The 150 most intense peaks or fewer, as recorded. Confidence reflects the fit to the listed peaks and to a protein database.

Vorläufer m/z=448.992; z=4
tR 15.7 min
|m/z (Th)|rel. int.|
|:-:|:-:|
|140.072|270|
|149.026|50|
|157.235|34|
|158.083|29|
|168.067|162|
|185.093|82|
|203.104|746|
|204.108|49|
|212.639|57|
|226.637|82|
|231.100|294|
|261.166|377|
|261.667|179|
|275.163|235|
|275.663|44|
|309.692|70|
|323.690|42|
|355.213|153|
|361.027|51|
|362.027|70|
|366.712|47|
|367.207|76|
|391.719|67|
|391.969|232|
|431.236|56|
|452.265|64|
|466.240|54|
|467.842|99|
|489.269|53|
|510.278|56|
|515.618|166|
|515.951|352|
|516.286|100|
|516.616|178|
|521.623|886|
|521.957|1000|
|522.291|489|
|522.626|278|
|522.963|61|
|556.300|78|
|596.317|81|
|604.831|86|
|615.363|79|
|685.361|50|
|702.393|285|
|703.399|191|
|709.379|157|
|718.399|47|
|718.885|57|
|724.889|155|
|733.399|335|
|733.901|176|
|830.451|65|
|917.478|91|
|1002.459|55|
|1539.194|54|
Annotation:
521.957 y14+++ M+1
521.623 y14+++
203.104 a2
522.291 y14+++ M+2
733.399 y13++
231.100 b2
702.393 y6
522.626 y14+++ M+3
703.399 y6 M+1
733.901 y13++ M+1
724.889 y13-NH3++
355.213 internal PTR
917.478 y8
604.831 y11++
185.093 internal PS
596.317 y11-NH3++
615.363 y5
556.300 y10++
367.207 y13++++
830.451 y7
452.265 internal PTRP
489.269 y13+++
685.361 y6-NH3
204.108 a2 M+1
Potential peptides:
- TEPTRPPPSQSSRPQK, 99%
Modified residues: none | Elemental formula: C75H125N25O26 | Intensity explained: 62% | Bond coverage: 8 of 15 | Measured neutral mass: 1791.939 Da

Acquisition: Organism: Homo sapiens. Digest: trypsin. The data were collected using HCD fragmentation.